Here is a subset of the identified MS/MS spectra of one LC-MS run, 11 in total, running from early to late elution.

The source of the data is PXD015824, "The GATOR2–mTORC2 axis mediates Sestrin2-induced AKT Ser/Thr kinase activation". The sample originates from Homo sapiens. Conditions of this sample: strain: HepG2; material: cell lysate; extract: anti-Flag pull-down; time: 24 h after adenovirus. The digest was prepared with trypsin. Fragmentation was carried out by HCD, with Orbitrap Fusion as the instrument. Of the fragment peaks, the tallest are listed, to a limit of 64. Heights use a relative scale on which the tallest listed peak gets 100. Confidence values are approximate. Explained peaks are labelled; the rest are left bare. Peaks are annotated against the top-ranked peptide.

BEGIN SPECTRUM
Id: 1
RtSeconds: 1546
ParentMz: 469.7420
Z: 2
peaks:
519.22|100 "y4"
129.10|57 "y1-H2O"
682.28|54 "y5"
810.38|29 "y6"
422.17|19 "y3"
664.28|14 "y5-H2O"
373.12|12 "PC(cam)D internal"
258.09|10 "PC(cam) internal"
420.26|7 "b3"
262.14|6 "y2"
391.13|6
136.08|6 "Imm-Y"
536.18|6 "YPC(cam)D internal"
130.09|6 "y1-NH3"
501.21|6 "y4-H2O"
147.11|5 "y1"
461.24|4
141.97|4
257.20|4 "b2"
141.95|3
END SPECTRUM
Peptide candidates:
  KKYPC(cam)DK - almost certain

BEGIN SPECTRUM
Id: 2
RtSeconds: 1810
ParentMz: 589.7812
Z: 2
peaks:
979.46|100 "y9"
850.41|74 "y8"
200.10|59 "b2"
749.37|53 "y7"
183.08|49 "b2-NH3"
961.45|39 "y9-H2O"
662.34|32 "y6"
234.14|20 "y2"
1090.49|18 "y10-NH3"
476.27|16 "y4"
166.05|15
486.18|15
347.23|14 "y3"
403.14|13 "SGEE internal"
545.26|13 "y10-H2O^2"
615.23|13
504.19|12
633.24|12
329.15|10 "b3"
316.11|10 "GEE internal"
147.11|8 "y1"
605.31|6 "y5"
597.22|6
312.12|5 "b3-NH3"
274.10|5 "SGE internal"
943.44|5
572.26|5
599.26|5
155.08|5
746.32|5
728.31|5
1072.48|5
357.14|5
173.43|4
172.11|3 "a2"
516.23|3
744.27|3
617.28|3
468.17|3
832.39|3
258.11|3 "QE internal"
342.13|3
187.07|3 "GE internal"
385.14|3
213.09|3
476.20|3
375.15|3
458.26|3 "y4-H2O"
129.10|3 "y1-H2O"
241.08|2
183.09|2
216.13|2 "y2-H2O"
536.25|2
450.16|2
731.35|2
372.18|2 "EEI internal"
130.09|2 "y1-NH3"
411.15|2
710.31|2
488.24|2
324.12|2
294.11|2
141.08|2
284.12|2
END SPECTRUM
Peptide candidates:
  AQETSGEEISK - almost certain

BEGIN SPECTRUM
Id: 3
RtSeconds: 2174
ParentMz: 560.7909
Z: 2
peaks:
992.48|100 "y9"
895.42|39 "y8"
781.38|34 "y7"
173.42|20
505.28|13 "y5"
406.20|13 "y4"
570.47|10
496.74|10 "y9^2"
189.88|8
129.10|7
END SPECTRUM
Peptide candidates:
  KPNFEVGSSR - almost certain

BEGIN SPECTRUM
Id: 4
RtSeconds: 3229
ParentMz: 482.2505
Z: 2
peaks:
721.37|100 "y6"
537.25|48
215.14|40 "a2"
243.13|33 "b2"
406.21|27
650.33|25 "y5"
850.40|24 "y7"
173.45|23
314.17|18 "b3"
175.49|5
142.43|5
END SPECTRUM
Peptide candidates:
  LEAEMSKR - highly likely

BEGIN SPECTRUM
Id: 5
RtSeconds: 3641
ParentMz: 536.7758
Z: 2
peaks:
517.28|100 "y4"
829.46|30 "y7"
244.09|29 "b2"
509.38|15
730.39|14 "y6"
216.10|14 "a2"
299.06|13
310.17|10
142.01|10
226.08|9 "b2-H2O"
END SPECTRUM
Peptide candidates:
  NEVNVPC(cam)LK - highly likely

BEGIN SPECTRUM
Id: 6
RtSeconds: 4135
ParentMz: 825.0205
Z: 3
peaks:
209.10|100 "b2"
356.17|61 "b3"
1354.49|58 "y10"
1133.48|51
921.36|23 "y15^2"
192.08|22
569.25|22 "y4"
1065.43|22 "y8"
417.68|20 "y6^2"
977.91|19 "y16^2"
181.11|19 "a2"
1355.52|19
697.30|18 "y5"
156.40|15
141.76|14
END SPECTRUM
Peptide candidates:
  AHFYLESTGIC(cam)EAC(cam)HQSC(cam)FR - highly likely

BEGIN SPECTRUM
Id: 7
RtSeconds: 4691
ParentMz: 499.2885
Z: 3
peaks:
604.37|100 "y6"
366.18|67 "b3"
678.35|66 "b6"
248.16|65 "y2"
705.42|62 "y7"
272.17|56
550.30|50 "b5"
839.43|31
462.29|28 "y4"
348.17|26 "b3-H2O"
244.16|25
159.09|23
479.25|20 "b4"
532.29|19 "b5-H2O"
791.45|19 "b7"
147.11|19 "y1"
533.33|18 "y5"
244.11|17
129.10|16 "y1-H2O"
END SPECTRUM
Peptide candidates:
  EVHLAQLTAATLTK - almost certain

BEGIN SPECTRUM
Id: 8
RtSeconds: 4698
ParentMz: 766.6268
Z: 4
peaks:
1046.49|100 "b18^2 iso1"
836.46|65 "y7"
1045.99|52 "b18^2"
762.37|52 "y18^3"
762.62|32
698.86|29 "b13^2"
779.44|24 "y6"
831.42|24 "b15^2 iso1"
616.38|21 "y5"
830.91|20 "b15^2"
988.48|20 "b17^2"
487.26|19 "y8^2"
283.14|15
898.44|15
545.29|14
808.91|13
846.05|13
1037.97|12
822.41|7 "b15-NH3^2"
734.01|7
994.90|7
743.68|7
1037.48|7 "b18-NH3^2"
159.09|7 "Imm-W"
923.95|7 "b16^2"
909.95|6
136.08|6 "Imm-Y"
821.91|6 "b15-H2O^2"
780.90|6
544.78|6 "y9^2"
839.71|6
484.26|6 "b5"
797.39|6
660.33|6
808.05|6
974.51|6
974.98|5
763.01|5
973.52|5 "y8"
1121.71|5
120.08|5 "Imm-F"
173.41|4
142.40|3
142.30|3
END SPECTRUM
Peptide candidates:
  RGAQAPPTFRAQDYTWEDHGYSLIQR - highly likely

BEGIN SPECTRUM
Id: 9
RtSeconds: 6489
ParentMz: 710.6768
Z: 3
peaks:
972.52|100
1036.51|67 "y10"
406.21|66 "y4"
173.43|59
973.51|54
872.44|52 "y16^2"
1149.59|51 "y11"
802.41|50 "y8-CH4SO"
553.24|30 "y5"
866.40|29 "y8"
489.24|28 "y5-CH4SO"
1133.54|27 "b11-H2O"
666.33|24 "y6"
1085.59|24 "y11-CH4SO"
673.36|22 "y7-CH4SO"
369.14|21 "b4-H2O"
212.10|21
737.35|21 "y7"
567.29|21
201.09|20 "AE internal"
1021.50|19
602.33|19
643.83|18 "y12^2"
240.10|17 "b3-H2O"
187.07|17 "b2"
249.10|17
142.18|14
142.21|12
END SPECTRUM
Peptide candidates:
  EGAESLEQHLGLEALM(ox)SSGR - almost certain

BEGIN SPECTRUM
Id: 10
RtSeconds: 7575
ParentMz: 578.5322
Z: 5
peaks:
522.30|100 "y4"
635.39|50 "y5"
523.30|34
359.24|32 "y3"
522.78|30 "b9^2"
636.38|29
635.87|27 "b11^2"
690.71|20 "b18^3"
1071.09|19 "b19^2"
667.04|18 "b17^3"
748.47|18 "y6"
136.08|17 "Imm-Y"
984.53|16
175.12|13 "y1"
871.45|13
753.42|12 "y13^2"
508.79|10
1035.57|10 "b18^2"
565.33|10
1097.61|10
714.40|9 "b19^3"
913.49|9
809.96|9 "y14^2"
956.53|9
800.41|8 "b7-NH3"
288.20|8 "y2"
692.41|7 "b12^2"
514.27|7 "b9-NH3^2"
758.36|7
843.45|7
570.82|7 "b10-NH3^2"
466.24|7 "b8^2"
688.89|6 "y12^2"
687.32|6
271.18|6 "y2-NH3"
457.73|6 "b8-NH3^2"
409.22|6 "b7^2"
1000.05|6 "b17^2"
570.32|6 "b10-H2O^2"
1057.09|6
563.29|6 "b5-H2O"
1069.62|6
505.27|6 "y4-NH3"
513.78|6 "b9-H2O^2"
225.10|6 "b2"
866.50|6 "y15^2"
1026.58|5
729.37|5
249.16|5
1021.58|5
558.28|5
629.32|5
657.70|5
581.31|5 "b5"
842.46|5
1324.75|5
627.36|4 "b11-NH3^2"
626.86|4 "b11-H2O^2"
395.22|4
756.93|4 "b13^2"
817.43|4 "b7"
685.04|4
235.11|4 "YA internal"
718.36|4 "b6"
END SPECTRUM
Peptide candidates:
  HSEKVHVNLLLLEARMQAALLYALR - almost certain

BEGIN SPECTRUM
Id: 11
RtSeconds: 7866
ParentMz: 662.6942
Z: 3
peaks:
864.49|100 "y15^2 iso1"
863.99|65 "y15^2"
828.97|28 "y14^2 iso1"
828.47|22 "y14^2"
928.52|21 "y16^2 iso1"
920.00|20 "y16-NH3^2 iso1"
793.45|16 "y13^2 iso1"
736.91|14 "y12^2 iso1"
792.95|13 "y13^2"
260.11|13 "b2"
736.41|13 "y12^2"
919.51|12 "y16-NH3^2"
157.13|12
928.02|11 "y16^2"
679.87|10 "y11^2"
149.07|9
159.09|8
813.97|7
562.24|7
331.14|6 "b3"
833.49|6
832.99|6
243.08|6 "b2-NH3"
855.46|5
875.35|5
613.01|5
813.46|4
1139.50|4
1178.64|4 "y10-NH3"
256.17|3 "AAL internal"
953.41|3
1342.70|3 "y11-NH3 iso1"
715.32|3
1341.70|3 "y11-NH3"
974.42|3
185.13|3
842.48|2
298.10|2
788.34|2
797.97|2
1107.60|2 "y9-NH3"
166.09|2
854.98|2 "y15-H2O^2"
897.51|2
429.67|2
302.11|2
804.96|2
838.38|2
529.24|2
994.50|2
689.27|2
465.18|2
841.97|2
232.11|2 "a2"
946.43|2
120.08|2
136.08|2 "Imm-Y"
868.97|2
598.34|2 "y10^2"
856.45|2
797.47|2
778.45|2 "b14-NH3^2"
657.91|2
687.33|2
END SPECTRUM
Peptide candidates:
  MQAALLYALRAITRYMT - highly likely